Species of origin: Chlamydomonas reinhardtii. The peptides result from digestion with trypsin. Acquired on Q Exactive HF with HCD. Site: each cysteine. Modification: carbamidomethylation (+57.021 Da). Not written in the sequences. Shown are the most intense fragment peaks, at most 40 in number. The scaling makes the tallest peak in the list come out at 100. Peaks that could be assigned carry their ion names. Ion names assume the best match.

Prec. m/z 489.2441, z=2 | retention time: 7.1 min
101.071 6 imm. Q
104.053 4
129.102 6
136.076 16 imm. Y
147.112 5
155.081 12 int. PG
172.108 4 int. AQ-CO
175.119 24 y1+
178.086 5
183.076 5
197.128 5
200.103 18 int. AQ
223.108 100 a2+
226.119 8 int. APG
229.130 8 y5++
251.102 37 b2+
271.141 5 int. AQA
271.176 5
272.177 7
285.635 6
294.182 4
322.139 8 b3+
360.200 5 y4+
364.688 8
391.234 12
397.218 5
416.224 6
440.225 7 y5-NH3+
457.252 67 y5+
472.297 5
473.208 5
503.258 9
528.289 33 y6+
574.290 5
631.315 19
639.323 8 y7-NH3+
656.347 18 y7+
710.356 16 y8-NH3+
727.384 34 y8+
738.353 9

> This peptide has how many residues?
Length: 10 residues.

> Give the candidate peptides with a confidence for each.
SYAQAPGAGR 0.99

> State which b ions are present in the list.
b2 and b3.

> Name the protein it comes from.
non-specific serine/threonine protein kinase (CHLRE_12g560350v5, A0A2K3D5H6), residues 459 to 468.

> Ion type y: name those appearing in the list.
y1, y4, y5, y6, y7 and y8.